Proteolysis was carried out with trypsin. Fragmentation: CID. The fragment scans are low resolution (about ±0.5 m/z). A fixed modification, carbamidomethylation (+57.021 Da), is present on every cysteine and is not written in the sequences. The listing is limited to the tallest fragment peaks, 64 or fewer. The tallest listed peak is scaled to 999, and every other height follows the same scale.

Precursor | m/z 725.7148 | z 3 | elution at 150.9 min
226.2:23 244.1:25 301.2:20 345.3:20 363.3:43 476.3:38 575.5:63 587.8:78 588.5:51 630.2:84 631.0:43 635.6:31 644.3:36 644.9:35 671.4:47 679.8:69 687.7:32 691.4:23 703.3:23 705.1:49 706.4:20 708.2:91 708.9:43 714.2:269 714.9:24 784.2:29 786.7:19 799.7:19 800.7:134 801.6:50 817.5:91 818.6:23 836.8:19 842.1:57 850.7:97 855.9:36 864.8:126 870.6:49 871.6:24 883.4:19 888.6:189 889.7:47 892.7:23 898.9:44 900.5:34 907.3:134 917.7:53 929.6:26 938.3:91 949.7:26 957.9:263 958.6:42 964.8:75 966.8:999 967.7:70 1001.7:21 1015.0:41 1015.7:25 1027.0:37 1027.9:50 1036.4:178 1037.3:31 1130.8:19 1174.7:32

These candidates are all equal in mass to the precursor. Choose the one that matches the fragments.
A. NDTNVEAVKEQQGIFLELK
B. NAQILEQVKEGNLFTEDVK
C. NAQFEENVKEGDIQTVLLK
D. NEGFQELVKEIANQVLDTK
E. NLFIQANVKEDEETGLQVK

Result: D, NEGFQELVKEIANQVLDTK. Matched b and y ions: 2 for A, 2 for B, 4 for C, 25 for D and 6 for E.

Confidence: 0.99
Fragment matches: {"226.2": "b2-18", "244.1": "b2", "301.2": "b3", "345.3": "y3-18", "363.3": "y3", "476.3": "y4", "575.5": "y5", "587.8": "b10^2", "630.2": "y11^2", "800.7": "y14^2", "817.5": "y7", "850.7": "b15^2", "864.8": "y15^2", "870.6": "y8-18", "888.6": "y8", "889.7": "y8 13C", "900.5": "b8-17", "907.3": "b16^2", "938.3": "y16^2", "957.9": "y17-18^2 or y17-17^2", "964.8": "b17^2", "966.8": "y17^2", "1001.7": "y9", "1130.8": "y10", "1174.7": "b10"}